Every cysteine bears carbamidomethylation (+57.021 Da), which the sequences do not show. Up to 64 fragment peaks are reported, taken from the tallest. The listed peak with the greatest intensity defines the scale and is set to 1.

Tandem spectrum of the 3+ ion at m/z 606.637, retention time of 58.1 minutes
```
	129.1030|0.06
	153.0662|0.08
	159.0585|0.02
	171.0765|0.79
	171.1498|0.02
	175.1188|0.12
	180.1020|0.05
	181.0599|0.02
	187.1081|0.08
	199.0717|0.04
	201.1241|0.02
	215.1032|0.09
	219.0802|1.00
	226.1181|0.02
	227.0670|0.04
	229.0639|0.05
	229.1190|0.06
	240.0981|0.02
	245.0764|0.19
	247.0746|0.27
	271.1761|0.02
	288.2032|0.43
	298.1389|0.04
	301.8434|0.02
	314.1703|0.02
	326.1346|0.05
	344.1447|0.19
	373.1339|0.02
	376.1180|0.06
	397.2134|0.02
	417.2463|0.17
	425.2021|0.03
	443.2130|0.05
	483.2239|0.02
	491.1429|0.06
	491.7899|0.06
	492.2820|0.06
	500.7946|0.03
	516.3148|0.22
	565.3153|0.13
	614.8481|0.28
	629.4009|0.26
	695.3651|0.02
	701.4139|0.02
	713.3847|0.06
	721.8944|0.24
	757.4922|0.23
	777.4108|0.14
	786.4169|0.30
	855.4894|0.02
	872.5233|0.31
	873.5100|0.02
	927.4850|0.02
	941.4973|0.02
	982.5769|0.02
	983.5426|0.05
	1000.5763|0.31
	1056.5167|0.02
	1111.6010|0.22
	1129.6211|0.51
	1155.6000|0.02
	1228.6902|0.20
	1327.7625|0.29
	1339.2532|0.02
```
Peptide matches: {"DMEDVVEQDKLVEIR": "very high, 99%"}
Formula: C76H128N20O29S | Calculated mass: 1816.8877 Da | Share of listed intensity explained: 83% | Protein match: FACT complex subunit (SMACR_03231, A0A8S8ZZT4) | Location: 467-481 | Protein's organism: Sordaria macrospora | Neutral mass: 1816.889 Da | Stretches of unproven order: D1-M2
Interpreted peaks: 175.1188 y1, 187.1081 internal-DV-CO, 201.1241 internal-VE-CO, 215.1032 internal-DV, 219.0802 a2, 227.0670 internal-ED-H2O, 229.0639 b2-H2O, 229.1190 internal-VE, 245.0764 internal-ED, 247.0746 b2, 271.1761 y2-NH3, 288.2032 y2, 314.1703 internal-DVV, 326.1346 internal-EDV-H2O, 344.1447 internal-EDV, 373.1339 internal-EQD, 376.1180 b3, 417.2463 y3, 443.2130 internal-EDVV, 491.1429 b4, 491.7899 y8-H2O^2, 492.2820 y8-NH3^2, 500.7946 y8^2, 516.3148 y4, 565.3153 y9^2, 614.8481 y10^2, 629.4009 y5, 713.3847 y12-NH3^2, 721.8944 y12^2, 757.4922 y6, 777.4108 y13-H2O^2, 786.4169 y13^2, 855.4894 y7-NH3, 872.5233 y7, 982.5769 y8-H2O, 983.5426 y8-NH3, 1000.5763 y8, 1111.6010 y9-H2O, 1129.6211 y9, 1228.6902 y10, 1327.7625 y11

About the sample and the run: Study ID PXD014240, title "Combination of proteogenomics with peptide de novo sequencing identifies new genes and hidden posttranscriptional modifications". Sample species: Sordaria macrospora. Sample details: strain: R19027 (wild type); genotype: wild type; genome: PRJNA391581; material: mycelium; time: 7 days; medium: BMM liquid medium; method: trypsin digestion, pH 8. Proteolysis: trypsin.